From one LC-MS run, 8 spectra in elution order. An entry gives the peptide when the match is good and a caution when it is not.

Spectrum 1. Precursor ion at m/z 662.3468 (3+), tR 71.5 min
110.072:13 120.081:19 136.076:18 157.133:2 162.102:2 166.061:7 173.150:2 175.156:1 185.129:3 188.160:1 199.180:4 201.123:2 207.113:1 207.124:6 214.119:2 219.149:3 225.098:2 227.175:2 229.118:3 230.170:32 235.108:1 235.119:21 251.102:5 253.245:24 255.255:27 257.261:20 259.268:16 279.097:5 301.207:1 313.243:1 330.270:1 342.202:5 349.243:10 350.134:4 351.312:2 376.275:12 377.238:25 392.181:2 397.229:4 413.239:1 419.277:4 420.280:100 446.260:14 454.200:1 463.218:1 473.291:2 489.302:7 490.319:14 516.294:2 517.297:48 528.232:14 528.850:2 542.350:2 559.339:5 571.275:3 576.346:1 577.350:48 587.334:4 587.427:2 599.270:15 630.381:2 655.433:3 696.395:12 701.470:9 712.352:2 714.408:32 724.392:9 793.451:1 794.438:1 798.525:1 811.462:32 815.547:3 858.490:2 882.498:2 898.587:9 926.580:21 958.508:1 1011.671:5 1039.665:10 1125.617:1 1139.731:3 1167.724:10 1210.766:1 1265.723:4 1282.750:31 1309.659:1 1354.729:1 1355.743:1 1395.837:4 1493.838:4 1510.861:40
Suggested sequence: [+229.1629]-FC[+47.9847]ALIDYAPHSNK[+229.1629]
Certainty: low
Fragment matches: 376.28 is y1, 490.32 is y2, 577.35 is y3, 714.41 is y4, 811.46 is y5, 882.50 is y6, 377.24 is b1, 528.23 is b2, 599.27 is b3, 712.35 is b4, 473.29 is y2-17, 559.34 is y3-18, 696.40 is y4-18, 793.45 is y5-18, 794.44 is y5-17, 397.23 is y5-18^2, 349.24 is a1, 571.28 is a3, 342.20 is internal LID, 350.13 is internal DYA, 392.18 is internal IDY, 413.24 is internal ALID, 463.22 is internal IDYA, 110.07 is imm. H, 120.08 is imm. F, 136.08 is imm. Y, 230.17 is intact tag

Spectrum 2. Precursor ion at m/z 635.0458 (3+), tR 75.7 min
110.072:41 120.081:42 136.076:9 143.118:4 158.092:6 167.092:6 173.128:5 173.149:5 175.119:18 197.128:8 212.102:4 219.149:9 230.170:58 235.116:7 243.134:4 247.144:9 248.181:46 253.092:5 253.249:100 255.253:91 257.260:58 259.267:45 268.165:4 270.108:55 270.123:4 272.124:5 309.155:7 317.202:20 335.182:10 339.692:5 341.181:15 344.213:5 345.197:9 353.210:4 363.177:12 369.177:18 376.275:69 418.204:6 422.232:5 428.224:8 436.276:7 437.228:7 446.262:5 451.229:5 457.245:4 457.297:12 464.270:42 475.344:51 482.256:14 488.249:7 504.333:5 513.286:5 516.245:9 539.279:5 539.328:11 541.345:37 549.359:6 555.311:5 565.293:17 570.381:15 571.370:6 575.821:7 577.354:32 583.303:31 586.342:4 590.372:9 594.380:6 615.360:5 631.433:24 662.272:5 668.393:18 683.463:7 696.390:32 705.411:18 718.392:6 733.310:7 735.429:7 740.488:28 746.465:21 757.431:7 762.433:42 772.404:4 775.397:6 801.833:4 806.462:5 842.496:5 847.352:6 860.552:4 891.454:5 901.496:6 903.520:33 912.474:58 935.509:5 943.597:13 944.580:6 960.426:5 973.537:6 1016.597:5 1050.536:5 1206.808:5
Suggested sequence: [+229.1629]-DHTIFSLIDGVVK[+229.1629] as its M+1 isotope
Certainty: high
Molecular formula: C82[13C]8H146N18[15N]2O24
Fragment matches: 376.28 is y1, 475.34 is y2, 631.43 is y4, 746.47 is y5, 345.20 is b1, 482.26 is b2, 583.30 is b3, 696.39 is b4, 422.23 is b5^2, 565.29 is b3-18, 339.69 is b4-18^2, 912.47 is b6-18, 513.29 is b7-18^2, 317.20 is a1, 555.31 is a3, 668.39 is a4, 272.12 is internal DGV, 110.07 is imm. H, 120.08 is imm. F, 230.17 is intact tag

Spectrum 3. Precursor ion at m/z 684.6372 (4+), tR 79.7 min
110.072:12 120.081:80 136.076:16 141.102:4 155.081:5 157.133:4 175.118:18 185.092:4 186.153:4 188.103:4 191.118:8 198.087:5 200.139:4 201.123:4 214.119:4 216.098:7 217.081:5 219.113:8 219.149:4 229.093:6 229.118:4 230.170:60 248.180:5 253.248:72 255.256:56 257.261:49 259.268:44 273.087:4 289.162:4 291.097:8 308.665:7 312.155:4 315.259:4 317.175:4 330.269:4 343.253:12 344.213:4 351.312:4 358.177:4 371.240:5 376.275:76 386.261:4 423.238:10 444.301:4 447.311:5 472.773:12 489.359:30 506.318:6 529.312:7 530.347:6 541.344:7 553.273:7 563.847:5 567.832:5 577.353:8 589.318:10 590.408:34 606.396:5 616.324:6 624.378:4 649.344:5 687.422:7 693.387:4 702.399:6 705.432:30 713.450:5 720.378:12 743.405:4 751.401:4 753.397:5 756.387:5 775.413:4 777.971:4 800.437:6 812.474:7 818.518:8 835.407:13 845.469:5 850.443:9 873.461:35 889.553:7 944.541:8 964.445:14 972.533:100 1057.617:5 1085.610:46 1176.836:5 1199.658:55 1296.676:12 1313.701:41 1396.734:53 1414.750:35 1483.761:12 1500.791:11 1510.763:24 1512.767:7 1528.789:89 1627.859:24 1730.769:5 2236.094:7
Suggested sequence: [+229.1629]-RDDGSLVINNTNVFAALDTLK[+229.1629] as its M+1 isotope
Certainty: high
Molecular formula: C114[13C]8H202N30[15N]2O38
Fragment matches: 376.28 is y1, 489.36 is y2, 590.41 is y3, 705.43 is y4, 818.52 is y5, 889.55 is y6, 616.32 is b3, 308.67 is b3^2, 873.46 is b6, 972.53 is b7, 1085.61 is b8, 1199.66 is b9, 1313.70 is b10, 1414.75 is b11, 1528.79 is b12, 1627.86 is b13, 687.42 is y4-18, 344.21 is y4-18^2, 1296.68 is b10-17, 1396.73 is b11-18, 756.39 is b12-17^2, 845.47 is a6, 944.54 is a7, 1057.62 is a8, 1500.79 is a12, 188.10 is internal NT-28, 191.12 is internal FA-28, 198.09 is internal NT-18, 201.12 is internal SL, 214.12 is internal NV, 216.10 is internal NT, 217.08 is internal DT, 219.11 is internal FA, 229.09 is internal NN, 229.12 is internal LD, 120.08 is imm. F, 230.17 is intact tag

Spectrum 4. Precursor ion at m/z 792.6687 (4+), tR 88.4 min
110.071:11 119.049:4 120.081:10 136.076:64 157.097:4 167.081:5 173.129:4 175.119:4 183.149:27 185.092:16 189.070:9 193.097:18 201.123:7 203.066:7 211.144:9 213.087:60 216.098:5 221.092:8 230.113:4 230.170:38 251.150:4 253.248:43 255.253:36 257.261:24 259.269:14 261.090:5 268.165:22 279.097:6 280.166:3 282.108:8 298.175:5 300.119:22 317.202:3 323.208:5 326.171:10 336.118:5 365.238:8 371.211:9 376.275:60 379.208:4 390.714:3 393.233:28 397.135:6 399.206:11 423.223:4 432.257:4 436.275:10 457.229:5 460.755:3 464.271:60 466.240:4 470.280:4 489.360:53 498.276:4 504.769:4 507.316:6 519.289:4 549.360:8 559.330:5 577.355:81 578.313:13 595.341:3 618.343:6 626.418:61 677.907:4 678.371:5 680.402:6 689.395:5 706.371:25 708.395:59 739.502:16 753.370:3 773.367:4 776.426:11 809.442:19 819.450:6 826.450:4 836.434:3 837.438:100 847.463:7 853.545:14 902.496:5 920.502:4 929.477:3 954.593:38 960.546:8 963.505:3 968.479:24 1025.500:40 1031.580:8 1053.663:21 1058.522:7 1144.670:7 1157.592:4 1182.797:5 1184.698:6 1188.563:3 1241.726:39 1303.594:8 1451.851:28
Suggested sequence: [+229.1629]-YALMEMGYDSPDLPIGMVTNLHLK[+229.1629] as its M+1 isotope
Certainty: high
Molecular formula: C137[13C]8H230N30[15N]2O40S3
Fragment matches: 376.28 is y1, 489.36 is y2, 626.42 is y3, 739.50 is y4, 853.55 is y5, 954.59 is y6, 1053.66 is y7, 1184.70 is y8, 1241.73 is y9, 677.91 is y10^2, 1451.85 is y11, 393.23 is b1, 464.27 is b2, 577.36 is b3, 708.40 is b4, 837.44 is b5, 968.48 is b6, 1025.50 is b7, 1188.56 is b8, 1303.59 is b9, 365.24 is a1, 436.28 is a2, 549.36 is a3, 680.40 is a4, 809.44 is a5, 157.10 is internal SP-28, 167.08 is internal SP-18, 173.13 is internal VT-28, 183.15 is internal LP-28, 185.09 is internal SP, 189.07 is internal MG, 193.10 is internal GY-28, 201.12 is internal VT, 203.07 is internal DS, 211.14 is internal LP, 213.09 is internal PD, 216.10 is internal TN, 221.09 is internal GY, 251.15 is internal LH, 261.09 is internal ME, 268.17 is internal PIG, 279.10 is internal YD, 282.11 is internal DSP-18, 300.12 is internal DSP, 326.17 is internal PDL, 336.12 is internal GYD, 399.21 is internal PIGM, 423.22 is internal PDLP, 466.24 is internal TNLH, 498.28 is internal PIGMV, 110.07 is imm. H, 136.08 is imm. Y, 230.17 is intact tag

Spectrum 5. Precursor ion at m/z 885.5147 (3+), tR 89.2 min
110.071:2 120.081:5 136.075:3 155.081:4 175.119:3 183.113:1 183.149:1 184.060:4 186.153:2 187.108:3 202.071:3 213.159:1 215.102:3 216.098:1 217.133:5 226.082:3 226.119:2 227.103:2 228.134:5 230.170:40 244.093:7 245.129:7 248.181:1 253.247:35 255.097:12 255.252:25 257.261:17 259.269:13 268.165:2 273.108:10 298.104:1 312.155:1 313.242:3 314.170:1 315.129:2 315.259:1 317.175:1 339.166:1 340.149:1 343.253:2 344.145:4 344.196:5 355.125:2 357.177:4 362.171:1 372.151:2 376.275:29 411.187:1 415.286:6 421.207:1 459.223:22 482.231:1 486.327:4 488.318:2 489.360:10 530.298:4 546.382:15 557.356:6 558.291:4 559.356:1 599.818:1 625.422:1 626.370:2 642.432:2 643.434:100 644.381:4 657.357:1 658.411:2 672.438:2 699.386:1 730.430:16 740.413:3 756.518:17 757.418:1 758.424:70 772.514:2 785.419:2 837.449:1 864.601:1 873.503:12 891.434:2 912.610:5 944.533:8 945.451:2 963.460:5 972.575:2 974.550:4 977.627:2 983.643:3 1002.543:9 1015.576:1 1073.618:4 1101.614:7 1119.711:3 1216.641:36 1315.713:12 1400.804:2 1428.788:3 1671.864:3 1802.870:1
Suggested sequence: [+229.1629]-TAAGK[+100.0160]PFVDVLNEAGVLPGIK[+229.1629]
Certainty: fairly high
Molecular formula: C116[13C]8H202N26[15N]2O35
Precursor error: +4.8 ppm
Fragment matches: 376.28 is y1, 489.36 is y2, 546.38 is y3, 643.43 is y4, 756.52 is y5, 912.61 is y7, 983.64 is y8, 758.42 is b5, 1002.54 is b7, 1101.61 is b8, 1216.64 is b9, 1315.71 is b10, 1428.79 is b11, 1671.86 is b13, 625.42 is y4-18, 740.41 is b5-18, 599.82 is b9-18^2, 730.43 is a5, 974.55 is a7, 1073.62 is a8, 1400.80 is a11, 155.08 is internal PG, 187.11 is internal VD-28, 213.16 is internal VL, 215.10 is internal VD, 216.10 is internal NE-28, 217.13 is internal PF-28, 226.08 is internal NE-18, 228.13 is internal LN, 244.09 is internal NE, 245.13 is internal PF, 268.17 is internal LPG, 314.17 is internal VDV, 315.13 is internal NEA, 344.20 is internal PFV, 357.18 is internal AGK[+100.0160], 362.17 is internal FVD, 372.15 is internal NEAG, 459.22 is internal PFVD, 558.29 is internal PFVDV, 120.08 is imm. F, 230.17 is intact tag

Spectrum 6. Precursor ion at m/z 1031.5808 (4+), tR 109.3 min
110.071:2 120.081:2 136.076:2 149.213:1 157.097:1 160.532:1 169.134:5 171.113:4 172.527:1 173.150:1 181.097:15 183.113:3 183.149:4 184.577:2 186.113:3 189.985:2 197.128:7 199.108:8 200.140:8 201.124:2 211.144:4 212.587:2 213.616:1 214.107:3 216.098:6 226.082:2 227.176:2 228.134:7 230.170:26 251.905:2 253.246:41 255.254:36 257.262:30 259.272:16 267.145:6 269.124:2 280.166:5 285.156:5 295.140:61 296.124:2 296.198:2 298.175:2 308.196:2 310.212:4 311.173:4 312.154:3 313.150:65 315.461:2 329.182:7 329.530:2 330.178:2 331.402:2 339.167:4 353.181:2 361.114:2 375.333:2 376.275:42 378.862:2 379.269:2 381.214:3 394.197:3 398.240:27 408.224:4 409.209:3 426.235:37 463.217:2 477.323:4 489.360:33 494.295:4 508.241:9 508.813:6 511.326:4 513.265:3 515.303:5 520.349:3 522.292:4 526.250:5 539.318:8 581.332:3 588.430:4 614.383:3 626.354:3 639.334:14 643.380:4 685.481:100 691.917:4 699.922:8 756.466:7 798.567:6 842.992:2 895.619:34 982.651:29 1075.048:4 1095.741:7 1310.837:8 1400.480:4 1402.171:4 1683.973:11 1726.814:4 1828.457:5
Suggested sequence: [+229.1629]-LGDGSK[+229.1629]PTAIIGDVADELNLDLVVISMEAIHTK[+229.1629] as its M+1 isotope
Certainty: medium
Also possible: [+229.1629]-LGDGSK[+229.1629]PTAIIGDVADELN[+0.9840]LDLVVISMEAIHTK[+229.1629], very low
The 1 Da shift has two readings: isotope or deamidation.
Fragment matches, assuming the first: 376.28 is y1, 477.32 is y2, 614.38 is y3, 515.30 is b3, 508.81 is b6^2, 643.38 is b9^2, 699.92 is b10^2, 756.47 is b11^2, 1683.97 is b13, 110.07 is imm. H, 230.17 is intact tag

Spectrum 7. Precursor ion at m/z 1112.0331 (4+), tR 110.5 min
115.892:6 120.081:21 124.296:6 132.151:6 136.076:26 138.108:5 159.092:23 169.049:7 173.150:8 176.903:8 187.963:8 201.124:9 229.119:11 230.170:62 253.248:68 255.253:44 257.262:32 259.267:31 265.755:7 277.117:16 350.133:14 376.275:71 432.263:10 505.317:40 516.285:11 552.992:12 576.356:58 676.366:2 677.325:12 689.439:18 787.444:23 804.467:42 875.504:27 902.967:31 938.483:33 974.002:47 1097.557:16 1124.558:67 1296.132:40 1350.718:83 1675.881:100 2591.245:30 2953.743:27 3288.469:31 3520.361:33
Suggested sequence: [+229.1629]-LESIDC[+45.9877]GK[+229.1629]PLDEAAWDIDDVAGC[+45.9877]FEYYADLAEK[+229.1629] as its M+1 isotope
Certainty: fairly high
Fragment matches: 376.28 is y1, 505.32 is y2, 576.36 is y3, 689.44 is y4, 804.47 is y5, 875.50 is y6, 787.44 is b5, 1350.72 is b8, 1675.88 is b11, 902.97 is b12^2, 938.48 is b13^2, 974.00 is b14^2, 1124.56 is b16^2, 2591.25 is b19, 1296.13 is b19^2, 201.12 is internal SI, 229.12 is internal ID, 277.12 is internal FE, 350.13 is internal YAD, 120.08 is imm. F, 136.08 is imm. Y, 159.09 is imm. W, 230.17 is intact tag

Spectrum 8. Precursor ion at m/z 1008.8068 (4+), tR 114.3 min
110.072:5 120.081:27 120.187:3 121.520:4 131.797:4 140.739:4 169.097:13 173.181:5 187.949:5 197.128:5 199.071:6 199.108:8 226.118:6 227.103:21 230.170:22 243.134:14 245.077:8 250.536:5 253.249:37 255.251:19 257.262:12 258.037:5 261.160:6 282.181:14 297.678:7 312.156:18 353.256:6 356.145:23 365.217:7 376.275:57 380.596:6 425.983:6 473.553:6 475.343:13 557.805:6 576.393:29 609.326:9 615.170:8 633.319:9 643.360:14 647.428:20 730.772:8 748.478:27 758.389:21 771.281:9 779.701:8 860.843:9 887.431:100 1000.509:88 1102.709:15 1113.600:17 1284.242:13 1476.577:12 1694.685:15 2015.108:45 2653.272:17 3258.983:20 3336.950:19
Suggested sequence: [+229.1629]-IDNADELLESFLESFPEEPALVQLQLLTATVK[+229.1629] as its M+1 isotope
Certainty: fairly high
Molecular formula: C178[13C]8H298N38[15N]2O58
Fragment matches: 376.28 is y1, 475.34 is y2, 576.39 is y3, 647.43 is y4, 748.48 is y5, 1102.71 is y8, 643.36 is b4, 758.39 is b5, 887.43 is b6, 1000.51 is b7, 1113.60 is b8, 169.10 is internal PA, 199.11 is internal PE-28, 227.10 is internal PE, 243.13 is internal EL, 245.08 is internal DE, 261.16 is internal FL, 282.18 is internal PAL, 356.15 is internal PEE, 120.08 is imm. F, 230.17 is intact tag

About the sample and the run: Sampled organism(s): Lathyrus oleraceus subsp. oleraceus. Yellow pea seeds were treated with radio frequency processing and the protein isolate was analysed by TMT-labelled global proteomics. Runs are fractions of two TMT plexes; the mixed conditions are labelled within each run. Protein isolate from pea seeds, TMT labelling, fractionation into 8 fractions per plex, LC-MS/MS on Q Exactive. Sample conditions: material: seed protein isolate. Digested with trypsin. Instrument used: Q Exactive.